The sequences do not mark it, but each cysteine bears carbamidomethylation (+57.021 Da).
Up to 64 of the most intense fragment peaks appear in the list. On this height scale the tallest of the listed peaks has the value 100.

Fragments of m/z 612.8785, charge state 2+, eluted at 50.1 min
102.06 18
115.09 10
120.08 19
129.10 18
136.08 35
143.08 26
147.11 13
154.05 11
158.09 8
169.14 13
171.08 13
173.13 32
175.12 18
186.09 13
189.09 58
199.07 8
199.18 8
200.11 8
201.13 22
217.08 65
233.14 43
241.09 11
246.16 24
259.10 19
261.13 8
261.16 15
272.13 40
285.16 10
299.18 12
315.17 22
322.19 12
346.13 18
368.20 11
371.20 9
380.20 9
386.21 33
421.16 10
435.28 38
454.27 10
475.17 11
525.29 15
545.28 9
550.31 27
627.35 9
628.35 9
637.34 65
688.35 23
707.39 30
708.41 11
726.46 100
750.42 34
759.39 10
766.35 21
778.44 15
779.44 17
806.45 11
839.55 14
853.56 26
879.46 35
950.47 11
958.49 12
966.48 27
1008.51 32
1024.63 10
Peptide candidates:
1. SLNALPAAGIGIK [highly likely]
Modified residues: none; Mass error: +15.2 ppm; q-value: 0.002; Species: Carnobacterium maltaromaticum; Precursor neutral mass: 1223.742 Da; Stretches of unproven order: S1-L2, P6-I12
Ion assignments:
| m/z | ion |
|---|---|
| 726.46 | y8 |
| 386.21 | b4 |
| 173.13 | a2 |
| 201.13 | b2 |
| 315.17 | b3 |
| 129.10 | y1-H2O |
| 839.55 | y9 |
| 147.11 | y1 |
| 368.20 | b4-H2O |
| 1024.63 | y11 |

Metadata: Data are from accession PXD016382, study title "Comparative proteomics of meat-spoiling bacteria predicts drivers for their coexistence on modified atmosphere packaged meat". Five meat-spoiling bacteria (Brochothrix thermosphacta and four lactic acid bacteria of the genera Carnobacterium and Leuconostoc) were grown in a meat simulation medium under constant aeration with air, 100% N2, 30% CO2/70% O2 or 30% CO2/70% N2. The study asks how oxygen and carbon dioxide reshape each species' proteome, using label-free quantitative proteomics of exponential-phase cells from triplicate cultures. Experimental condition: material: bacterial cells; medium: meat simulation medium; time: exponential growth phase. Peptides were produced with trypsin as the protease. The mass spectrometer used was Q Exactive HF-X, with HCD as the fragmentation method.